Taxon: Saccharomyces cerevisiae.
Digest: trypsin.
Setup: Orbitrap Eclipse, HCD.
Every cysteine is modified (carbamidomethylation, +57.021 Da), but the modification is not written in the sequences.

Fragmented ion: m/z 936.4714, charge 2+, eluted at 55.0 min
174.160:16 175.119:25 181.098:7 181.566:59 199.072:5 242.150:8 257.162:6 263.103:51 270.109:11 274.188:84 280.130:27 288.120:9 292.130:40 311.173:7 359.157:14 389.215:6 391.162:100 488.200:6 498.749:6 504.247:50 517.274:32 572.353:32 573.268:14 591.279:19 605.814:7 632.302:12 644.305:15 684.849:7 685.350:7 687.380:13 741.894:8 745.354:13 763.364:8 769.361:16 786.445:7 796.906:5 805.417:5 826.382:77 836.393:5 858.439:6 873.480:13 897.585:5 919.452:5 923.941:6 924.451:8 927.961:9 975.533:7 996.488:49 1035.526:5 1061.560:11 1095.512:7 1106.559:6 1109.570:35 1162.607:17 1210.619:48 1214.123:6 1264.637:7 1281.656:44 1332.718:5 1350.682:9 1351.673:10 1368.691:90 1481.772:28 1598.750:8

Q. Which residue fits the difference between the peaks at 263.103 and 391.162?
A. The difference is 128.059, which corresponds to glutamine (Q), residue mass 128.059.

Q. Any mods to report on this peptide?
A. Yes. To report: acetylation on the N-terminus and acetylation on K9.

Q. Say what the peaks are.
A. 175.12 -> y1, 242.15 -> internal QL, 257.16 -> y2-NH3, 263.10 -> b2, 274.19 -> y2, 292.13 -> internal YQ, 389.22 -> y3, 391.16 -> b3, 498.75 -> y8^2+, 504.25 -> b4, 517.27 -> y4, 573.27 -> b5-H2O, 591.28 -> b5, 605.81 -> y10^2+, 632.30 -> y5, 644.31 -> b6-H2O, 684.85 -> y12^2+, 685.35 -> y12^2+ M+1, 745.35 -> b7-H2O, 763.36 -> b7, 769.36 -> y6, 796.91 -> y14-NH3^2+, 805.42 -> y14^2+, 826.38 -> y7, 858.44 -> b8-H2O, 927.96 -> precursor-NH3^2+, 996.49 -> y8, 1109.57 -> y9, 1210.62 -> y10, 1264.64 -> y11-NH3, 1281.66 -> y11, 1350.68 -> y12-H2O, 1351.67 -> y12-NH3, 1368.69 -> y12, 1481.77 -> y13, 1598.75 -> b14

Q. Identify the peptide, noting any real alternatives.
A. (ac)-GYQLSATLK(ac)GHDQDVR - confident, 99%

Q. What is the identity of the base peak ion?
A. You are looking at b3 at m/z 391.162, which corresponds to the first 3 residues (GYQ), charge 1+.

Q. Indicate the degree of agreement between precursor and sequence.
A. Theory gives m/z 936.4659; the error is then +5.8 ppm.

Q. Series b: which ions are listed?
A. b2, b3, b4, b5, b7 and b14.

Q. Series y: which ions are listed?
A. y1, y2, y3, y4, y5, y6, y7, y8, y9, y10, y11, y12, y13 and y14.